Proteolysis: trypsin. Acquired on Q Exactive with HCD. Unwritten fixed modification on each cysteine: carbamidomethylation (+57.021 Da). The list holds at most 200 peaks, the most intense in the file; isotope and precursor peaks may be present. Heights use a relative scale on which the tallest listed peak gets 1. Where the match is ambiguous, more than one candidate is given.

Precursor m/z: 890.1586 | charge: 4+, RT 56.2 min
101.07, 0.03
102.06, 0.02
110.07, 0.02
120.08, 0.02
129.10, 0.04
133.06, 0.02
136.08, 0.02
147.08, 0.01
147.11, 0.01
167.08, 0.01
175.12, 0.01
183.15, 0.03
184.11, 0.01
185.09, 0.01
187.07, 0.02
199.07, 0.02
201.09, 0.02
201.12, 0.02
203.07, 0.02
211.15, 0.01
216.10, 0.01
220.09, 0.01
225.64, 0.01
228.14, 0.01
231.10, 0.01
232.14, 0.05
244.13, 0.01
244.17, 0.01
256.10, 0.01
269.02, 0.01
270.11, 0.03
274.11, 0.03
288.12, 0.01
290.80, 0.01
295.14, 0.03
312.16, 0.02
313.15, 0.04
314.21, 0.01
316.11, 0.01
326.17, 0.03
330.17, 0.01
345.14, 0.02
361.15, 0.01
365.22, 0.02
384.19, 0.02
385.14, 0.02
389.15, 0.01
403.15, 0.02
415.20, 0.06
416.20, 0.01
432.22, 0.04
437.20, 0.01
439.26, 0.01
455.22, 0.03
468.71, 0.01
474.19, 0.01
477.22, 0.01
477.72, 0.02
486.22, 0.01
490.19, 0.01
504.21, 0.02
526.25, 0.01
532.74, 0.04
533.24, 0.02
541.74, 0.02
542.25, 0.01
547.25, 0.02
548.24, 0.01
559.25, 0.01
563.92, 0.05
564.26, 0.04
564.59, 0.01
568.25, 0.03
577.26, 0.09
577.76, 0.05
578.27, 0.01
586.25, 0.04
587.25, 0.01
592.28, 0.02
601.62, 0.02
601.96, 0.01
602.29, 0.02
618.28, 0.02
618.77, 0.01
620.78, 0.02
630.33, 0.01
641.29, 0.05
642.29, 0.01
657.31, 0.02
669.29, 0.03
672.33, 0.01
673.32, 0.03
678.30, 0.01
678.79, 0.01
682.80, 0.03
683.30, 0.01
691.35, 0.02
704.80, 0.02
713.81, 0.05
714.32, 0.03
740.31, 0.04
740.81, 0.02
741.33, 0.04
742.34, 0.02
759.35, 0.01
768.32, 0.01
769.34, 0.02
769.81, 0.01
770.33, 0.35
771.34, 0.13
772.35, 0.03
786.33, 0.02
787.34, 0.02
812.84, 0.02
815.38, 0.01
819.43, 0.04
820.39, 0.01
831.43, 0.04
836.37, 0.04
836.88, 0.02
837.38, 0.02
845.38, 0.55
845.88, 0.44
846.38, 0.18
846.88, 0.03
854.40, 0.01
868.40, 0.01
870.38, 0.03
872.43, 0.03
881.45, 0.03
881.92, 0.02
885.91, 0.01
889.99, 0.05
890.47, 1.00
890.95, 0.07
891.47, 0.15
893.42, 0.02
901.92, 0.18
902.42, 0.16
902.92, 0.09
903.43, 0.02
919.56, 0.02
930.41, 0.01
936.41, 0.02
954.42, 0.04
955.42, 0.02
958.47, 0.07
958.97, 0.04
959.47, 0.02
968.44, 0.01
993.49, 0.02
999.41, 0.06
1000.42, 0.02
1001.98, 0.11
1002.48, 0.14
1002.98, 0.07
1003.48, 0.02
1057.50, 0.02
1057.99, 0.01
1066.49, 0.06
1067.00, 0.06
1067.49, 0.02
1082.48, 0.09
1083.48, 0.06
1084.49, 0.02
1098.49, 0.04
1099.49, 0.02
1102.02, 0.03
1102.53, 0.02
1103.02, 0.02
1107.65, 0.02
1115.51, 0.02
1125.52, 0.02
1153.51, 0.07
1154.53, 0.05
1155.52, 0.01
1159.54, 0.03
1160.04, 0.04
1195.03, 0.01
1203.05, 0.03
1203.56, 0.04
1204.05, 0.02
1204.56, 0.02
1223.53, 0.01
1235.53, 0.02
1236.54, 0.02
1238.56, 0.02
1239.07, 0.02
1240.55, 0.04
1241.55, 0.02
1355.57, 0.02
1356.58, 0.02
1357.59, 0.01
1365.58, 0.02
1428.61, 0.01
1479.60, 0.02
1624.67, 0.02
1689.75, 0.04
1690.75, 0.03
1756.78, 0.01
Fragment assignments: 175.12 = y1; 232.14 = y2; 432.22 = y4; 547.25 = y5; 741.33 = y7; 870.38 = y8; 290.80 = y8+++; 999.41 = y9; 1098.49 = y10; 1235.53 = y11; 618.28 = y11++; 682.80 = y12++; 1479.60 = y13; 740.31 = y13++; 1689.75 = y15; 845.38 = y15++; 563.92 = y15+++; 901.92 = y16++; 601.62 = y16+++; 958.47 = y17++; 1001.98 = y18++; 1066.49 = y19++; 1102.02 = y20++; 1159.54 = y21++; 1203.05 = y22++; 1238.56 = y23++; 415.20 = b3; 641.29 = b5; 770.33 = b6; 954.42 = b8; 477.72 = b8++; 1082.48 = b9; 541.74 = b9++; 1153.51 = b10; 577.26 = b10++; 1240.55 = b11; 620.78 = b11++; 1355.57 = b12; 678.30 = b12++; 713.81 = b13++; 836.37 = y15-H2O++; 893.42 = y16-NH3++; 1057.50 = y19-H2O++; 936.41 = b8-H2O; 468.71 = b8-H2O++; 532.74 = b9-H2O++; 568.25 = b10-H2O++; 1223.53 = b11-NH3; 669.29 = b12-H2O++; 704.80 = b13-H2O++; 769.34 = b14-H2O++; 769.81 = b14-NH3++; 1624.67 = b15-H2O; 812.84 = b15-H2O++; 102.06 = a1; 231.10 = a2; 742.34 = a6; 1125.52 = a10; 885.91 = p-NH3++++; 167.08 = internal PS-H2O; 183.15 = internal LP-CO; 185.09 = internal PS; 187.07 = internal DA; 201.09 = internal AE; 201.12 = internal SL; 203.07 = internal SD; 211.15 = internal LP; 216.10 = internal SQ; 256.10 = internal ASD-H2O; 274.11 = internal ASD; 295.14 = internal PSQ-H2O; 312.16 = internal ESL-H2O; 313.15 = internal PSQ; 314.21 = internal SLL; 316.11 = internal DAE; 326.17 = internal PID; 330.17 = internal ESL; 345.14 = internal ASDA; 384.19 = internal PSQA; 403.15 = internal SDAE; 439.26 = internal LPID; 455.22 = internal PIDE; 586.25 = internal PSQASD; 101.07 = imm(Q); 110.07 = imm(H); 416.20 = b3 isotope; 533.24 = b9-H2O++ isotope; 542.25 = b9++ isotope; 564.26 = y15+++ isotope; 564.59 = y15+++ 2nd isotope; 577.76 = b10++ isotope; 578.27 = b10++ 2nd isotope; 587.25 = internal PSQASD isotope; 601.96 = y16+++ isotope; 602.29 = y16+++ 2nd isotope; 642.29 = b5 isotope; 678.79 = b12++ isotope; 683.30 = y12++ isotope; 714.32 = b13++ isotope; 740.81 = y13++ isotope; 771.34 = b6 isotope; 836.88 = y15-H2O++ isotope; 837.38 = y15-H2O++ 2nd isotope; 845.88 = y15++ isotope; 846.38 = y15++ 2nd isotope; 846.88 = y15++ 3rd isotope; 902.42 = y16++ isotope; 902.92 = y16++ 2nd isotope; 903.43 = y16++ 3rd isotope; 955.42 = b8 isotope; 958.97 = y17++ isotope; 959.47 = y17++ 2nd isotope; 1000.42 = y9 isotope; 1002.48 = y18++ isotope; 1002.98 = y18++ 2nd isotope; 1003.48 = y18++ 3rd isotope; 1057.99 = y19-H2O++ isotope; 1067.00 = y19++ isotope; 1083.48 = b9 isotope; 1084.49 = b9 2nd isotope; 1099.49 = y10 isotope; 1102.53 = y20++ isotope; 1103.02 = y20++ 2nd isotope; 1160.04 = y21++ isotope; 1203.56 = y22++ isotope; 1239.07 = y23++ isotope; 1241.55 = b11 isotope; 1356.58 = b12 isotope; 1357.59 = b12 2nd isotope; 1690.75 = y15 isotope
Putative IDs:
#1 (+42.01)-SERPEEPSQASDAESLLPIDEHVEEGHDAEGR (99%)
Modified residues: acetylation on the N-terminus
Monoisotopic mass: 3556.5826 Da
Bond coverage: 24 of 31
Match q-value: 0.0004
Precursor neutral mass: 3556.605 Da
Stretches of unproven order: S1-R3, P4-E5, P7-S8, P18-I19, G26-H27, A29-E30